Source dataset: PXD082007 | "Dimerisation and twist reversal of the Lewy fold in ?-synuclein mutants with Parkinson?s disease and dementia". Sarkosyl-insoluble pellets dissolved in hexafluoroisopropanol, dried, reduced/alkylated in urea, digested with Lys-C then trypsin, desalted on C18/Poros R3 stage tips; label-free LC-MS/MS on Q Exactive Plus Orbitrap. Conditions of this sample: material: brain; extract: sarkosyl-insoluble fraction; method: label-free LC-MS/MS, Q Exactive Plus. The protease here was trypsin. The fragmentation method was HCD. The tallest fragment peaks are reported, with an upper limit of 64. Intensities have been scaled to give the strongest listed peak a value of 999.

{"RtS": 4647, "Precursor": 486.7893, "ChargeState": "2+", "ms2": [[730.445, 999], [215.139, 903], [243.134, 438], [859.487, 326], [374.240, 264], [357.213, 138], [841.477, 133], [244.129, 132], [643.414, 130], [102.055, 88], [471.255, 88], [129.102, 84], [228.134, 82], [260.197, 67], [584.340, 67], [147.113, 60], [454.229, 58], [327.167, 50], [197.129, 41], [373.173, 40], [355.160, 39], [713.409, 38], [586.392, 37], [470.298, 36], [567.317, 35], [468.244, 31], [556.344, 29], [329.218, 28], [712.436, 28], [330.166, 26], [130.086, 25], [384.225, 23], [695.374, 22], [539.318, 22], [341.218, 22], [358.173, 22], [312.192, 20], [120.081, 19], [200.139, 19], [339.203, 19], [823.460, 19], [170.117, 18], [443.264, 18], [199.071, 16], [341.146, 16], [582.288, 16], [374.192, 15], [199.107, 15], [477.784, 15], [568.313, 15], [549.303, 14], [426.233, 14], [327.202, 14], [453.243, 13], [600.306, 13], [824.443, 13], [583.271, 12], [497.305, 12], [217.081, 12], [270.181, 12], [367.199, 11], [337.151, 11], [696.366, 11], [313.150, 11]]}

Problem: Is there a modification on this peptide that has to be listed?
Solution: No, there is none to report.

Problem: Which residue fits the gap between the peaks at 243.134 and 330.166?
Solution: Observed 87.032, residue mass 87.032, matched to serine (S).

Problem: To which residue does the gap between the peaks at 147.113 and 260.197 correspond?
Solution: Observed 113.084, residue mass 113.084, matched to leucine or isoleucine (L/I).

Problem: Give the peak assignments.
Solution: 147.113 y1; 260.197 y2; 374.240 y3; 586.392 y5; 643.414 y6; 730.445 y7; 859.487 y8; 243.134 b2; 330.166 b3; 129.102 y1-H2O; 130.086 y1-NH3; 357.213 y3-NH3; 470.298 y4-NH3; 712.436 y7-H2O; 841.477 y8-H2O; 468.244 b5-H2O; 695.374 b7-H2O; 215.139 a2; 477.784 prec-H2O 2+; 199.071 int. ES-H2O; 200.139 int. IN-CO; 217.081 int. ES; 228.134 int. IN; 244.129 int. SGV; 270.181 int. GVI; 327.202 int. VIN; 341.218 int. INL; 373.173 int. ESGV; 384.225 int. GVIN; 102.055 immonium E

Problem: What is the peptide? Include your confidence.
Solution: IESGVINLK
Probability correct: 0.99
Other contenders: n/a

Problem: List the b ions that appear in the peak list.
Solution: b2 and b3.

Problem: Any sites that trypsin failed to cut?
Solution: None present.